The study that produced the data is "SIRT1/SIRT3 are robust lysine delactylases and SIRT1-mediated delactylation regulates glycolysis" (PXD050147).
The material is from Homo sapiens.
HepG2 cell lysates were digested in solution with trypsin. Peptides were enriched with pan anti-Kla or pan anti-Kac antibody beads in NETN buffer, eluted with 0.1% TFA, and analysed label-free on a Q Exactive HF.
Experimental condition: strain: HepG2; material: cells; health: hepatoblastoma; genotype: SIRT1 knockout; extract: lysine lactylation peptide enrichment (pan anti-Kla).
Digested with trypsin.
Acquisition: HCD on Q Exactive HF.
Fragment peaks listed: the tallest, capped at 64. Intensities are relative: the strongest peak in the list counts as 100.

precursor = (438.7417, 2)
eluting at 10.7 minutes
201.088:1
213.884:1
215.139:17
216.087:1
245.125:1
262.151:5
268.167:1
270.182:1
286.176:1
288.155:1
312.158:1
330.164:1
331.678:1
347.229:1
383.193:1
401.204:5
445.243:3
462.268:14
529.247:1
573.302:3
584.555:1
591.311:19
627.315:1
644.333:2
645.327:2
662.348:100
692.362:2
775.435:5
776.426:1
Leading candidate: TLAEK[+72.0211]SR
Conf.: 0.75
Precursor neutral mass: 875.469 Da
Labelled peaks:
201.088  int(AE)
215.139  b2
245.125  y2-NH3
262.151  y2
268.167  b3-H2O
286.176  b3
288.155  int(K[+72.0211]S)
312.158  int(EK[+72.0211]-H2O)
330.164  int(EK[+72.0211])
331.678  y5++
383.193  int(AEK[+72.0211]-H2O)
401.204  int(AEK[+72.0211])
445.243  y3-NH3
462.268  y3
573.302  y4-H2O
591.311  y4
644.333  y5-H2O
645.327  y5-NH3
662.348  y5
775.435  y6